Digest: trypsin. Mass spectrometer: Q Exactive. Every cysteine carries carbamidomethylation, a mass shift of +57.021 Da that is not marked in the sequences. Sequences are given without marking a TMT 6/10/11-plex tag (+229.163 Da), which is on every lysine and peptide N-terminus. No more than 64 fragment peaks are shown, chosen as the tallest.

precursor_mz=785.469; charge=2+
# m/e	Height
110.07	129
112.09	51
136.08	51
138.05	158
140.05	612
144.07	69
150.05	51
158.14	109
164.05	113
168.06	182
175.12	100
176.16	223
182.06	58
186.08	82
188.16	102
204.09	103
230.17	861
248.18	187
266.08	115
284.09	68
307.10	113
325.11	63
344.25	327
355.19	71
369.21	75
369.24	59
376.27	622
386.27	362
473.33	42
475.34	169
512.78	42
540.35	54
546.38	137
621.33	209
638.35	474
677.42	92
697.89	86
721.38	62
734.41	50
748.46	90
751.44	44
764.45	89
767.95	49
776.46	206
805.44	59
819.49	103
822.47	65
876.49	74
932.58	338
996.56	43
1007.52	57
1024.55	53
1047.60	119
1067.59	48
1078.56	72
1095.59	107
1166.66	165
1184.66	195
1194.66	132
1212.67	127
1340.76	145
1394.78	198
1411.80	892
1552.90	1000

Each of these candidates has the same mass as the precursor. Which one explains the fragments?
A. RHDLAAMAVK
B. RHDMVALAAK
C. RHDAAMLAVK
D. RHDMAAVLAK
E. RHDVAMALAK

A, i.e. RHDLAAMAVK. The b and y ion matches total 17 for A, 7 for B, 12 for C, 7 for D and 7 for E.

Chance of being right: 0.99
Peak assignments: imm(H) at 110.07 | imm(R-NH3) at 112.09 | whole tag at 230.17 | y1 at 376.27 | b1 at 386.27 | y2 at 475.34 | b7(2+) at 512.78 | y3 at 546.38 | b3-NH3 at 621.33 | b3 at 638.35 | y4 at 677.42 | b4-NH3 at 734.41 | y5 at 748.46 | b4 at 751.44 | precursor-H2O(2+) at 776.46 | b5-NH3 at 805.44 | y6 at 819.49 | b5 at 822.47 | b6-NH3 at 876.49 | y7 at 932.58 | a7 at 996.56 | b7-NH3 at 1007.52 | b7 at 1024.55 | y8 at 1047.60 | a8 at 1067.59 | b8-NH3 at 1078.56 | b8 at 1095.59 | a9 at 1166.66 | y9 at 1184.66 | b9 at 1194.66